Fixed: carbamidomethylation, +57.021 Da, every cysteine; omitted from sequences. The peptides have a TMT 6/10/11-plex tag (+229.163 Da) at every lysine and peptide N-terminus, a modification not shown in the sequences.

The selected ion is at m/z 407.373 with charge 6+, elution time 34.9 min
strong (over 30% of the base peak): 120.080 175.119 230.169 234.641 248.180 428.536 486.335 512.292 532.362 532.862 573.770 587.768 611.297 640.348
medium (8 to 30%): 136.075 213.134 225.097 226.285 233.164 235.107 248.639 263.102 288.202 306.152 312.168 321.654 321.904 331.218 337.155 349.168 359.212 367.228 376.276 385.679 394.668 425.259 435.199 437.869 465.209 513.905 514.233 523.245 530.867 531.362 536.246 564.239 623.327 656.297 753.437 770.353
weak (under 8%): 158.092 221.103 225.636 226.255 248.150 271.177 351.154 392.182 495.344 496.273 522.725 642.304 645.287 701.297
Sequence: EHDYRDEHLDFIQSHLR (prob. 99%)
Molecular formula: C104[13C]4H160N31[15N]O33 | Theoretical neutral mass: 2438.1930 Da | Matched intensity: 53% | Cleavages seen: 13 of 16 | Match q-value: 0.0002 | Protein: Cytoplasmic dynein 1 light intermediate chain 2 (DYNC1LI2, O43237) | Position in protein: 243-259 | Neutral mass: 2438.194 Da | Order not fixed by the main ion series: Y4-D6, L9-D10
Ions assigned:
ion	m/z
Imm-F	120.080
Imm-Y	136.075
y1-NH3+	158.092
y1+	175.119
y3++	213.134
int(SH)	225.097
tag ion	230.169
int(DF-CO)	235.107
b2++	248.639
int(DF)	263.102
y2-NH3+	271.177
y2+	288.202
b3++	306.152
y5-NH3++	312.168
a1+	331.218
b6+++	349.168
b1+	359.212
b7+++	392.182
y3+	425.259
int(DYR)	435.199
b8+++	437.869
b2+	496.273
y4+	512.292
b10+++	513.905
b6++	523.245
int(YRDE)	564.239
b7++	587.768
b3+	611.297
y5-NH3+	623.327
y5+	640.348
b8++	656.297
y6+	753.437
b10++	770.353

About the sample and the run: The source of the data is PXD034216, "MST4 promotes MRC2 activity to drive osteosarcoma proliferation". The sample originates from Homo sapiens. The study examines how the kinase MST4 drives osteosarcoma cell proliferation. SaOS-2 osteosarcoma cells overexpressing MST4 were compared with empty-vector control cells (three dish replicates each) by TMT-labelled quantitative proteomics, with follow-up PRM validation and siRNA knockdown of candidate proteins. Recorded for this sample: strain: SaOS-2; material: osteosarcoma cells; tmt mix: MST4 overexpression and empty vector control, three replicates each. The protease used was trypsin. For these measurements the instrument was Orbitrap Fusion and fragmentation was done by HCD.